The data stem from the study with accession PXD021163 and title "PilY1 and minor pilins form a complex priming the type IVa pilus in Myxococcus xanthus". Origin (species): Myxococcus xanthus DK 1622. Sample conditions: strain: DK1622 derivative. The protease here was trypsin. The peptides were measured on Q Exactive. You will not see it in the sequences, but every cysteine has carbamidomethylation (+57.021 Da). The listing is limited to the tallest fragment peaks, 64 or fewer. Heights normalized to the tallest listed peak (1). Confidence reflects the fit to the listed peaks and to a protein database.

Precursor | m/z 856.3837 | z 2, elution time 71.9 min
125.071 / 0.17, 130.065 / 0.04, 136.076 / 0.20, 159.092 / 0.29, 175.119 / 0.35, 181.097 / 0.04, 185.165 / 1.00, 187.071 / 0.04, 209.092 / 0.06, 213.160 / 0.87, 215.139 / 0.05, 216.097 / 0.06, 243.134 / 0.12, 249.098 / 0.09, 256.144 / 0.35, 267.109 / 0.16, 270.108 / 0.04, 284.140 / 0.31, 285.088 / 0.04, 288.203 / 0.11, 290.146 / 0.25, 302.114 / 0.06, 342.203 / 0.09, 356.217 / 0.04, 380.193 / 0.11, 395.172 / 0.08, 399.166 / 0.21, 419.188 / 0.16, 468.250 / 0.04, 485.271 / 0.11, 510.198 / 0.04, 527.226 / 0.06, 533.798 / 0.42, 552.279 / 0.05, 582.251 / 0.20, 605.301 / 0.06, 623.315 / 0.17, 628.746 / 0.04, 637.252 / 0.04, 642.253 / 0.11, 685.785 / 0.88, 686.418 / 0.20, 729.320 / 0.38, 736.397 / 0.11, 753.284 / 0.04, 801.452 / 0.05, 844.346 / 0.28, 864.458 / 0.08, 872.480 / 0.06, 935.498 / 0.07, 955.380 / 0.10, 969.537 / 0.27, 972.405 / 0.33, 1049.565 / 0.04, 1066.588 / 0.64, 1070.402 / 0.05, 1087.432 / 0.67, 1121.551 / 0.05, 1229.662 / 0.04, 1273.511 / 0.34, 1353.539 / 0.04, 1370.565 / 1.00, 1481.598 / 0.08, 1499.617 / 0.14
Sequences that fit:
  VLEPWDQDFYEDR, 99%
Molecular formula: C78H106N18O26
Error: +0.2 ppm
Species: Myxococcus xanthus
Measured neutral mass: 1710.753 Da
Residues the ladder does not order: V1-L2
Peak identities: 136.08 Imm-Y; 159.09 Imm-W; 175.12 y(1); 185.17 a(2); 213.16 b(2); 215.14 int LE-CO; 243.13 int LE; 256.14 int PW-CO; 284.14 int PW; 290.15 y(2); 302.11 int WD; 342.20 b(3); 399.17 int PWD; 419.19 y(3); 527.23 int PWDQ; 582.25 y(4); 628.75 y(9)-NH3++; 642.25 int PWDQD; 685.79 y(10)++; 729.32 y(5); 844.35 y(6); 955.38 y(7)-NH3; 972.41 y(7); 1070.40 y(8)-NH3; 1087.43 y(8); 1273.51 y(9); 1353.54 y(10)-NH3; 1370.57 y(10); 1481.60 y(11)-H2O; 1499.62 y(11)